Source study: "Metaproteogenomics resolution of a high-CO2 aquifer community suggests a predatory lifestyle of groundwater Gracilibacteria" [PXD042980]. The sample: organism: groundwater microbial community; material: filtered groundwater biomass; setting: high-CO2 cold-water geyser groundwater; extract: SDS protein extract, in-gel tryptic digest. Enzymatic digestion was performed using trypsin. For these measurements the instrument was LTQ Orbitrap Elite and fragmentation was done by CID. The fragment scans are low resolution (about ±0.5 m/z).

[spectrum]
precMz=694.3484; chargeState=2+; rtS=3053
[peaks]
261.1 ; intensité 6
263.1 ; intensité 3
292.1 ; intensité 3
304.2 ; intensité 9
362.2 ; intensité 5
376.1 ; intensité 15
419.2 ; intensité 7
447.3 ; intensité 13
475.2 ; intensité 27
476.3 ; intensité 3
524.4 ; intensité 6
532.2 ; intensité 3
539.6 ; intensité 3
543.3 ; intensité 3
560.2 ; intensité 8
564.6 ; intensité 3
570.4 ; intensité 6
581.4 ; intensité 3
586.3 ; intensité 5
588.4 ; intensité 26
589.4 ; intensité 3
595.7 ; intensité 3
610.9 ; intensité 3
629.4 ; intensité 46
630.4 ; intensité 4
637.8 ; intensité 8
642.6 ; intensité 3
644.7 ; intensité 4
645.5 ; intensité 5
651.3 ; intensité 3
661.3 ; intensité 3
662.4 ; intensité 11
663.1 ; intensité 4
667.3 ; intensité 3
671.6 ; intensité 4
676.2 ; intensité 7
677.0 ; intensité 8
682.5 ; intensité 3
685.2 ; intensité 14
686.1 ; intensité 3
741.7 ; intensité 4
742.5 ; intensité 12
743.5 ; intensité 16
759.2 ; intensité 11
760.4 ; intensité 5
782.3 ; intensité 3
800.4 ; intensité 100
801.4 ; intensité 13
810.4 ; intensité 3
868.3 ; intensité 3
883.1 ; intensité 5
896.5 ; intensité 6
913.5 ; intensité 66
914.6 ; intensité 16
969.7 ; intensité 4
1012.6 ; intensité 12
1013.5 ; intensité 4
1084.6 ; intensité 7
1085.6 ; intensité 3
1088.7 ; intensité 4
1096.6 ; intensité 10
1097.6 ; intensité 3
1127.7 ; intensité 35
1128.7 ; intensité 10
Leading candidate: IM[Oxidation]DVLGNPIDER (prob. 99%)
Error: +0.7 ppm
Intensity explained: 76%
Backbone bonds with an ion: 10 of 11
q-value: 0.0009
Neutral mass: 1386.682 Da
Order not shown by the fragments: E11-R12
Annotation: y2 at 304.2, b3 at 376.1, y3 at 419.2, a4 at 447.3, b4 at 475.2, b4 isotope at 476.3, y4 at 532.2, b5-H2O at 570.4, b5 at 588.4, b5 isotope at 589.4, y5 at 629.4, y5 isotope at 630.4, y11++ at 637.8, b6 at 645.5, prec-H2O++ at 685.2, b7-NH3 at 742.5, y6 at 743.5, y7 at 800.4, y7 isotope at 801.4, y8-NH3 at 896.5, y8 at 913.5, y8 isotope at 914.6, b9 at 969.7, y9 at 1012.6, y9 isotope at 1013.5, b10 at 1084.6, b10 isotope at 1085.6, y10 at 1127.7, y10 isotope at 1128.7